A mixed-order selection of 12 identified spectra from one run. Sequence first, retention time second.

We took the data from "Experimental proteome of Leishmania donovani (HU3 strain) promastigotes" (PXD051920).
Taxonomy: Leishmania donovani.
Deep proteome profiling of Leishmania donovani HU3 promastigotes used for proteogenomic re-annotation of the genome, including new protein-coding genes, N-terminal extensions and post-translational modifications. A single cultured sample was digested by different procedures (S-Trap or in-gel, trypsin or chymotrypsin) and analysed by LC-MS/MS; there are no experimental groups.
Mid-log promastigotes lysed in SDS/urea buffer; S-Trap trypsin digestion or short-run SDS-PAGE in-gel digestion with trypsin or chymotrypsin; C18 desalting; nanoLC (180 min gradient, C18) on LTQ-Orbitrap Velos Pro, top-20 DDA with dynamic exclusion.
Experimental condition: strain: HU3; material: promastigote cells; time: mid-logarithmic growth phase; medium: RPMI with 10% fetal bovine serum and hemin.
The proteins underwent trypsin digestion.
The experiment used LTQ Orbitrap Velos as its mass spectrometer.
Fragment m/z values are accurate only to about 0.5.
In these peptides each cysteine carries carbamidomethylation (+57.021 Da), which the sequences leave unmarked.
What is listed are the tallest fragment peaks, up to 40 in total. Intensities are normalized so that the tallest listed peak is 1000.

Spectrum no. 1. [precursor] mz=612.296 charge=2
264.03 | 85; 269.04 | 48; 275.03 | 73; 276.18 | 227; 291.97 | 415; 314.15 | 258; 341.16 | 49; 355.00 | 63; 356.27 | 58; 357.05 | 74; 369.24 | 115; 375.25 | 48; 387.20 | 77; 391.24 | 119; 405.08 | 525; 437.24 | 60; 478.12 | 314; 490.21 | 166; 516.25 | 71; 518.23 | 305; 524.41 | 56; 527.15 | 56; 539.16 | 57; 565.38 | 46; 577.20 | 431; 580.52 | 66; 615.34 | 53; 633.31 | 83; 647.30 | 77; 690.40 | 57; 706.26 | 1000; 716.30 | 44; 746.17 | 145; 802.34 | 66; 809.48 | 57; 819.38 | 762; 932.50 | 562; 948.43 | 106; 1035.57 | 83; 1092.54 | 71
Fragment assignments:
| m/z | ion |
|---|---|
| 276.18 | y2 +TR |
| 391.24 | y3 +D |
| 478.12 | y4 +S |
| 577.20 | y5 +V |
| 706.26 | y6 +E |
| 819.38 | y7 +I |
| 932.50 | y8 +L |
| 1092.54 | y9 +C |
| 291.97 | b2 +MC |
| 405.08 | b3 +L |
| 518.23 | b4 +I |
| 647.30 | b5 +E |
| 746.17 | b6 +V |
| 948.43 | b8 +SD |
| 802.34 | y7-17 |
| 275.03 | b2-17 |
| 387.20 | b3-18 |
| 264.03 | a2 |
| 490.21 | a4 |
Best candidate: MCLIEVSDTR
Chance of being right: 99%
Retention time: 102.8 min

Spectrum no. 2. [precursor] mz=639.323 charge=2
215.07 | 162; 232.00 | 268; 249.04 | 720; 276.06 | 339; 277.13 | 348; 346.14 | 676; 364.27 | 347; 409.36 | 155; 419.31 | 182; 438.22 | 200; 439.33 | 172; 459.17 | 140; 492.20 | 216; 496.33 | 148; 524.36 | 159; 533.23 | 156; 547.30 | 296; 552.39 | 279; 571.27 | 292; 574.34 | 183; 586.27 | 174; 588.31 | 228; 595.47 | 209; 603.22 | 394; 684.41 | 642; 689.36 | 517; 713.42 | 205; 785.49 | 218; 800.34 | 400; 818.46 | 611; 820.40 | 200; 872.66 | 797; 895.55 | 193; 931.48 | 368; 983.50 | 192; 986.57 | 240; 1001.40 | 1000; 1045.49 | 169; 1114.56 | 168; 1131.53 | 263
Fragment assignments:
| m/z | ion |
|---|---|
| 547.30 | y5 |
| 684.41 | y6 +H |
| 785.49 | y7 +T |
| 1001.40 | y9 +ES |
| 277.13 | b2 +LY |
| 1131.53 | b10 |
| 983.50 | y9-18 |
| 492.20 | y9-18^2 |
| 713.42 | b6-18 |
| 249.04 | a2 |
Best candidate: LYESTHESLAK
Chance of being right: 99%
Retention time: 41.2 min

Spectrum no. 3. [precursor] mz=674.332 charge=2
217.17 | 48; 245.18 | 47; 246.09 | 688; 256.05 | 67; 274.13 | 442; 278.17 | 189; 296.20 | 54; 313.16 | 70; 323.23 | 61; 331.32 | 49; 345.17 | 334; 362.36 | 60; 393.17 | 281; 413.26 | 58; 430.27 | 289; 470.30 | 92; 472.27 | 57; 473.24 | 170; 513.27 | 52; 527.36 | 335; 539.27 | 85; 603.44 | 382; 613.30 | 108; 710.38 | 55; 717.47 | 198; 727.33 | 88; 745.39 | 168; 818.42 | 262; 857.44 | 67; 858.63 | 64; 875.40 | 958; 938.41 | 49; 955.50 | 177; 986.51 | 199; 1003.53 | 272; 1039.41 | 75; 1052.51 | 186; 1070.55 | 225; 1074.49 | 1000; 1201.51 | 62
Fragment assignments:
| m/z | ion |
|---|---|
| 278.17 | y2 +MK |
| 393.17 | y3 +D |
| 603.44 | y5 +PI |
| 717.47 | y6 +N |
| 818.42 | y7 +T |
| 875.40 | y8 +G |
| 1003.53 | y9 +Q |
| 1074.49 | y10 +A |
| 274.13 | b2 +CI |
| 345.17 | b3 +A |
| 473.24 | b4 +Q |
| 745.39 | b7 +GTN |
| 955.50 | b9 +PI |
| 1070.55 | b10 +D |
| 1201.51 | b11 +M |
| 857.44 | y8-18 |
| 986.51 | y9-17 |
| 256.05 | b2-18 |
| 513.27 | b5-17 |
| 613.30 | b6-18 |
| 727.33 | b7-18 |
| 938.41 | b9-17 |
| 1052.51 | b10-18 |
| 246.09 | a2 |
Best candidate: CIAQGTNPIDMK
Chance of being right: 99%
Retention time: 80.5 min

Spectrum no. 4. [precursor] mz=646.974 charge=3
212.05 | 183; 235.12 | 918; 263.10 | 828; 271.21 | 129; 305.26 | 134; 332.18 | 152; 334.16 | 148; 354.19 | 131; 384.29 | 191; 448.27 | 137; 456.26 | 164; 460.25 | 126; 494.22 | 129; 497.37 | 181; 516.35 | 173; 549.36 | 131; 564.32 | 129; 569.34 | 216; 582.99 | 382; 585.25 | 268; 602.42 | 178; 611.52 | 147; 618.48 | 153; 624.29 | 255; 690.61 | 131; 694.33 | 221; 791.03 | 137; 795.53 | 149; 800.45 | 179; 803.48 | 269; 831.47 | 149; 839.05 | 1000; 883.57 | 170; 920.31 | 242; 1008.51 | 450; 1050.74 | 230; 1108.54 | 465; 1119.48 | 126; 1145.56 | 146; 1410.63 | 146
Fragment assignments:
| m/z | ion |
|---|---|
| 624.29 | y5 |
| 1108.54 | y10 |
| 803.48 | y14^2 |
| 839.05 | y15^2 +A |
| 920.31 | y16^2 +Y |
| 263.10 | b2 +VY |
| 334.16 | b3 +A |
| 494.22 | b4 +C |
| 694.33 | b6 +SL |
| 831.47 | b7 +H |
| 1145.56 | b10 +PGC |
| 497.37 | y9-18^2 |
| 564.32 | b10-18^2 |
| 235.12 | a2 |
Best candidate: VYACSLHPGCVATNFSR
Chance of being right: 99%
Retention time: 99.1 min

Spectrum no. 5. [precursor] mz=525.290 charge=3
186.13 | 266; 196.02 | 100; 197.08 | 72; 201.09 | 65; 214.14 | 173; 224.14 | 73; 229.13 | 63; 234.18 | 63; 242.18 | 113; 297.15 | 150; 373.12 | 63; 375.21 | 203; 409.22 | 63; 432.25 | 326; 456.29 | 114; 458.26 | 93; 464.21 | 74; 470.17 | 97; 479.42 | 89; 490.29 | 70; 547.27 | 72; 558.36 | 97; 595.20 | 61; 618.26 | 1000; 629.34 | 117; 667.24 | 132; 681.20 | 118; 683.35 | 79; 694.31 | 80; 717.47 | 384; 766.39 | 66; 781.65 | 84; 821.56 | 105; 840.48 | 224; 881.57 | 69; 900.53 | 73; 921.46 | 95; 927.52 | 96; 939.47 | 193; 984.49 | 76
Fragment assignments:
| m/z | ion |
|---|---|
| 375.21 | y3 +PMK |
| 432.25 | y4 +G |
| 717.47 | y7 +VVS |
| 927.52 | y9 +PL |
| 464.21 | y9^2 |
| 984.49 | y10 +G |
| 667.24 | y13^2 +PHN |
| 242.18 | b2 +QL |
| 224.14 | b2-18 |
| 458.26 | b4-18 |
| 629.34 | b6-18 |
| 840.48 | b8-17 |
| 939.47 | b9-17 |
| 214.14 | a2 |
| 618.26 | y6 or y12^2 |
Best candidate: QLPHNGPLVVSGPMK
Chance of being right: 99%
Retention time: 88.9 min

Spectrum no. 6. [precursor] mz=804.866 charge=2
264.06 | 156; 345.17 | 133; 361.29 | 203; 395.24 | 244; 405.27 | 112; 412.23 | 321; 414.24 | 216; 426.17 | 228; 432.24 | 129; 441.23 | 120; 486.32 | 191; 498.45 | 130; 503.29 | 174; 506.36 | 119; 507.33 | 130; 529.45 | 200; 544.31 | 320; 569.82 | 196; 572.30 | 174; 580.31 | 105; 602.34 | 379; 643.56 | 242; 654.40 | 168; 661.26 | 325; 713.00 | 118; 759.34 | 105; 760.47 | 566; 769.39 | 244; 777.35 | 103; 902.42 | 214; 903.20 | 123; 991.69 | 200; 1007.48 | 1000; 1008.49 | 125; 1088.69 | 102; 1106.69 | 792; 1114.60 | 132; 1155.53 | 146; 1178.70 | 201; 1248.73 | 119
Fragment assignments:
| m/z | ion |
|---|---|
| 405.27 | y3 +ETR |
| 661.26 | y5 +QQ |
| 760.47 | y6 +V |
| 1007.48 | y8 +SC |
| 1106.69 | y9 +V |
| 1248.73 | y11 +AA |
| 361.29 | b3 +CAE |
| 432.24 | b4 +A |
| 503.29 | b5 +A |
| 602.34 | b6 +V |
| 414.24 | b4-18 |
| 1008.49 | y8+i |
Best candidate: CAEAAVSCVQQETR
Chance of being right: 99%
Retention time: 68.1 min

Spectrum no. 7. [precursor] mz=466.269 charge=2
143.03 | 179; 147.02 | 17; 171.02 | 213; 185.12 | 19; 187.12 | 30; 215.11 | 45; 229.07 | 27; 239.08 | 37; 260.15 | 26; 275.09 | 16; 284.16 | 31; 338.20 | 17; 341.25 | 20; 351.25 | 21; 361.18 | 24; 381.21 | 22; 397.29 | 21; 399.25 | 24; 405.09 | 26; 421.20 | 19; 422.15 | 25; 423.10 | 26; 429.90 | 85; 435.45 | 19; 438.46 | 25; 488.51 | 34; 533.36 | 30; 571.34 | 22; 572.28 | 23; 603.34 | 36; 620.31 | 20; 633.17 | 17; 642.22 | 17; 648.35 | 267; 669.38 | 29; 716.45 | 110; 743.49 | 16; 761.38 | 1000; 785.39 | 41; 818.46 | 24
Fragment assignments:
| m/z | ion |
|---|---|
| 260.15 | y2 +LK |
| 533.36 | y4 +SW |
| 648.35 | y5 +D |
| 761.38 | y6 +L |
| 171.02 | b2 +AV |
| 284.16 | b3 +L |
| 399.25 | b4 +D |
| 785.39 | b7 +SWL |
| 143.03 | a2 |
Best candidate: AVLDSWLK
Chance of being right: 99%
Retention time: 128.5 min

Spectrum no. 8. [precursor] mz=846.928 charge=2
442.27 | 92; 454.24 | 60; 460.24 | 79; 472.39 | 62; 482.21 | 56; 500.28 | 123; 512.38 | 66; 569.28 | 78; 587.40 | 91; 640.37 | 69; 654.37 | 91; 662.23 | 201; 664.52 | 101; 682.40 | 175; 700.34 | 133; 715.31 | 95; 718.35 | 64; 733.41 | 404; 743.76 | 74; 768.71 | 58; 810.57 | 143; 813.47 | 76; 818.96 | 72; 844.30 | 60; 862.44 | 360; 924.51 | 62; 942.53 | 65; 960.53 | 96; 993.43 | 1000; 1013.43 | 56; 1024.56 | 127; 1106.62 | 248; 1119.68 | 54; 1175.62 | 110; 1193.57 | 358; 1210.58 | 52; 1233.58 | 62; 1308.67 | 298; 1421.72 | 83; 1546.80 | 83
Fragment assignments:
| m/z | ion |
|---|---|
| 460.24 | y4 |
| 662.23 | y6 +SD |
| 733.41 | y7 +A |
| 862.44 | y8 +E |
| 993.43 | y9 +M |
| 1106.62 | y10 +L |
| 1193.57 | y11 +S |
| 1308.67 | y12 +D |
| 1421.72 | y13 +L |
| 500.28 | b5 |
| 587.40 | b6 +S |
| 700.34 | b7 +L |
| 960.53 | b9 +ME |
| 1233.58 | b12 +ASD |
| 1546.80 | b15 +ELA |
| 442.27 | y4-18 |
| 715.31 | y7-18 |
| 844.30 | y8-18 |
| 1175.62 | y11-18 |
| 482.21 | b5-18 |
| 569.28 | b6-18 |
| 682.40 | b7-18 |
| 813.47 | b8-18 |
| 942.53 | b9-18 |
| 1013.43 | b10-18 |
| 472.39 | a5 |
Best candidate: IGTLDSLMEASDELAK
Chance of being right: 99%
Retention time: 161.4 min

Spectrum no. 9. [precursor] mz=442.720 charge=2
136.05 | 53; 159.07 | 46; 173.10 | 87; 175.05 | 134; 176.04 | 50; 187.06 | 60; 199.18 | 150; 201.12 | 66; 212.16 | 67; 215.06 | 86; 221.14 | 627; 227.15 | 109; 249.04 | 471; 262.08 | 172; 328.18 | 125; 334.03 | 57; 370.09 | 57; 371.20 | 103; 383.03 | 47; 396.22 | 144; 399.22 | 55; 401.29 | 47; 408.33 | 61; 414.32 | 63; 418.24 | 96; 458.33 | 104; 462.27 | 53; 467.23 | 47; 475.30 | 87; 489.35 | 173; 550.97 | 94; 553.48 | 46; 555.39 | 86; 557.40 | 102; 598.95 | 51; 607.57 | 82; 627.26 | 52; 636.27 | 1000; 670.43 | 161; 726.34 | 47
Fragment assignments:
| m/z | ion |
|---|---|
| 175.05 | y1 +R |
| 418.24 | y3 +NE |
| 489.35 | y4 +A |
| 636.27 | y5 +F |
| 249.04 | b2 +TF |
| 396.22 | b3 +F |
| 467.23 | b4 +A |
| 401.29 | y3-17 |
| 221.14 | a2 |
Best candidate: TFFANER
Chance of being right: 98%
Retention time: 59.6 min

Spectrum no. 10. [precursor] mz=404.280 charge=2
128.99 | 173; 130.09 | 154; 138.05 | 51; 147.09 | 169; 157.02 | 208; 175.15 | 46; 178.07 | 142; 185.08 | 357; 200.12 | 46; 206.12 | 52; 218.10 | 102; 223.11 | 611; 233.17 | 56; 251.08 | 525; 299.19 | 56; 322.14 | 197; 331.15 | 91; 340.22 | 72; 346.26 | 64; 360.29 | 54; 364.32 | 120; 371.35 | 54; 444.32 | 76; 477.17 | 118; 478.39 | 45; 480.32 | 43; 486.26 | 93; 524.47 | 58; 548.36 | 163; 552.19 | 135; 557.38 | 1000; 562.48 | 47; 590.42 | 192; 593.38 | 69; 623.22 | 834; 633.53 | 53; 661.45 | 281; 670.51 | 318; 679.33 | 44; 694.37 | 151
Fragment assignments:
| m/z | ion |
|---|---|
| 147.09 | y1 +K |
| 218.10 | y2 +A |
| 331.15 | y3 +L |
| 444.32 | y4 +L |
| 557.38 | y5 +I |
| 670.51 | y6 +I |
| 251.08 | b2 +HI |
| 364.32 | b3 +I |
| 477.17 | b4 +L |
| 590.42 | b5 +L |
| 661.45 | b6 +A |
| 128.99 | y1-18 |
| 200.12 | y2-18 |
| 233.17 | b2-18 |
| 346.26 | b3-18 |
| 223.11 | a2 |
| 562.48 | a5 |
| 633.53 | a6 |
Best candidate: HIILLAK
Chance of being right: 99%
Retention time: 58.4 min

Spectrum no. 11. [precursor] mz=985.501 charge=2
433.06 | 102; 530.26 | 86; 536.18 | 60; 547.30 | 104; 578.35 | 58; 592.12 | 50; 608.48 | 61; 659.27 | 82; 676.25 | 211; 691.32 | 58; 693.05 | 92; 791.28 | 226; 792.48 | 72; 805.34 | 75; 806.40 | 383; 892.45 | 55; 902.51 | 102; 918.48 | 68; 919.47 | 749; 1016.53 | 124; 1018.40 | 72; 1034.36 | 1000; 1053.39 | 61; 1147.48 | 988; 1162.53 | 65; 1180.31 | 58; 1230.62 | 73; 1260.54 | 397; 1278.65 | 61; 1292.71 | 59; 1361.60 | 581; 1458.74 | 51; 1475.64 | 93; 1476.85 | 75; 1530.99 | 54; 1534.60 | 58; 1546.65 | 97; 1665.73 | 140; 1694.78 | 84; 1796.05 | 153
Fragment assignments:
| m/z | ion |
|---|---|
| 547.30 | y4 |
| 676.25 | y5 +E |
| 791.28 | y6 +D |
| 1034.36 | y8 +NE |
| 1147.48 | y9 +L |
| 1260.54 | y10 +L |
| 1361.60 | y11 +T |
| 1475.64 | y12 +N |
| 1546.65 | y13 +A |
| 530.26 | y4-17 |
| 659.27 | y5-17 |
| 1458.74 | y12-17 |
| 592.12 | b5-17 |
| 805.34 | b7-18 |
| 806.40 | b7-17 |
| 918.48 | b8-18 |
| 919.47 | b8-17 |
| 1162.53 | b10-17 |
| 1534.60 | b13-17 |
| 1665.73 | b14-17 |
Best candidate: YLFANTLLNEDEQMIR
Chance of being right: 99%
Retention time: 165.9 min

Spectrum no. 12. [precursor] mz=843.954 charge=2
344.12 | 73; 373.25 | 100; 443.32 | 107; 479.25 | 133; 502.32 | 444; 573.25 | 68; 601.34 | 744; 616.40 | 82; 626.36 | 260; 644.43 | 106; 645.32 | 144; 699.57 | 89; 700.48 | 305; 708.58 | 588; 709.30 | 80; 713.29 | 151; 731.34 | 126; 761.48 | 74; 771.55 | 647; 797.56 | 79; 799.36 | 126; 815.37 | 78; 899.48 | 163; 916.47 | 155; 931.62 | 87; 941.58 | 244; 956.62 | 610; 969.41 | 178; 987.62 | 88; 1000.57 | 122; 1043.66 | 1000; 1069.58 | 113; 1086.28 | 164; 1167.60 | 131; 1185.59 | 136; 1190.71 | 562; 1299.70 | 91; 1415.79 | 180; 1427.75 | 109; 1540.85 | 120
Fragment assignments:
| m/z | ion |
|---|---|
| 502.32 | y5 |
| 601.34 | y6 +V |
| 700.48 | y7 +V |
| 771.55 | y8 +A |
| 899.48 | y9 +Q |
| 956.62 | y10 +G |
| 1043.66 | y11 +S |
| 1190.71 | y12 +F |
| 1415.79 | y14 +PQ |
| 708.58 | y14^2 |
| 644.43 | b6 |
| 731.34 | b7 +S |
| 916.47 | b9 +GQ |
| 987.62 | b10 +A |
| 1185.59 | b12 +VV |
| 1299.70 | b13 +N |
| 1427.75 | b15 +GA |
| 1540.85 | b16 +I |
| 699.57 | y14-18^2 |
| 479.25 | b5-18 |
| 626.36 | b6-18 |
| 713.29 | b7-18 |
| 969.41 | b10-18 |
| 1069.58 | b11-17 |
| 1167.60 | b12-18 |
| 616.40 | a6 |
Best candidate: EAAPQFSGQAVVNGAIK
Chance of being right: 99%
Retention time: 112.2 min